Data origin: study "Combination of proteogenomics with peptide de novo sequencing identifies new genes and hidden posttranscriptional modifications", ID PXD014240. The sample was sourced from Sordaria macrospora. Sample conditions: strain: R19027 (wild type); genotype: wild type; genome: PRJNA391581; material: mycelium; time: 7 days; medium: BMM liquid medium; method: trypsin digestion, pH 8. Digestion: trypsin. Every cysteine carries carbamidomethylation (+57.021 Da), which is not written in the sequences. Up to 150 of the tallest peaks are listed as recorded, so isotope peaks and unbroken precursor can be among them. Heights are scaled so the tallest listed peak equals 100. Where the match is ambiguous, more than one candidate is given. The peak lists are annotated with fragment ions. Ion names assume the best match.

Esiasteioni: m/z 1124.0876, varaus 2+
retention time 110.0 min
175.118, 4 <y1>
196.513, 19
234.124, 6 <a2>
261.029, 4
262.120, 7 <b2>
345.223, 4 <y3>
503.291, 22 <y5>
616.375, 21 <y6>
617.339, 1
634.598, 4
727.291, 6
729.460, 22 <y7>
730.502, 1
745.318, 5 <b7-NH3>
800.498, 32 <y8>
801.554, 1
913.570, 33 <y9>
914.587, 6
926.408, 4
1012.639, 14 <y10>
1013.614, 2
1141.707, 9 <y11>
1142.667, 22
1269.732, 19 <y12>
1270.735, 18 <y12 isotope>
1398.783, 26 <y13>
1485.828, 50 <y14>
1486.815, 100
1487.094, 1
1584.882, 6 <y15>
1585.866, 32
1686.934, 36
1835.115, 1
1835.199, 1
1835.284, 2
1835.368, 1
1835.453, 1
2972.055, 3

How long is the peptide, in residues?
Its length is 21 residues.

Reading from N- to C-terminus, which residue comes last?
That is arginine (R).

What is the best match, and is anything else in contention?
NFGNETVSEQEVLALLSAAVR, probability 0.99

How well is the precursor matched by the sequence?
Against the calculated m/z of 1124.0844, the error is +2.8 ppm.